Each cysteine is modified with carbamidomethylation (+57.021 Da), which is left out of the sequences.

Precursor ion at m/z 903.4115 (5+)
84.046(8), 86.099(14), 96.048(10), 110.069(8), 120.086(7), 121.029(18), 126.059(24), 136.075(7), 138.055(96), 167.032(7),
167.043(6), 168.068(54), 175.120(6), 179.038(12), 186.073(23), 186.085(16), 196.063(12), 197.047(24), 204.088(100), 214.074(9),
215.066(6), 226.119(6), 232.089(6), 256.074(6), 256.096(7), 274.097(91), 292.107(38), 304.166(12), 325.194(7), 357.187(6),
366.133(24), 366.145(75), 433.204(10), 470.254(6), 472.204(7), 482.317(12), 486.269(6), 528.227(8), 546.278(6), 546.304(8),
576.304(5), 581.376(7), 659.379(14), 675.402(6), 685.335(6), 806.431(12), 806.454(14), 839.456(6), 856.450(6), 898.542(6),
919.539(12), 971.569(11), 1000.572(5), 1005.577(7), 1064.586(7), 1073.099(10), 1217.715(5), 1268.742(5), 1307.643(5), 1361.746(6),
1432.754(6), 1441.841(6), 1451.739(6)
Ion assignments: 175.120 y1, 304.166 y2, 433.204 y3, 546.278 y4, 659.379 y5, 806.431 y6, 919.539 y7, 1361.746 y11, 1432.754 y12, 581.376 b6, 1005.577 b10-H2O, 138.055 HexNAc fragment oxonium, 168.068 HexNAc-2H2O oxonium, 186.073 HexNAc-H2O oxonium, 204.088 HexNAc oxonium, 274.097 NeuAc-H2O oxonium, 292.107 NeuAc oxonium, 366.145 HexHexNAc oxonium, 971.569 Y0(2+), 1073.099 Y1(2+), 84.046 immonium E-H2O, 86.099 immonium L/I
Sequence: VPVTLALNNTLFLIEER with an N-glycan of about 2571 Da, composition not settled, probability 90%

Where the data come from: Organism of origin: Homo sapiens. Protein cleavage by trypsin. Acquired on TripleTOF 5600.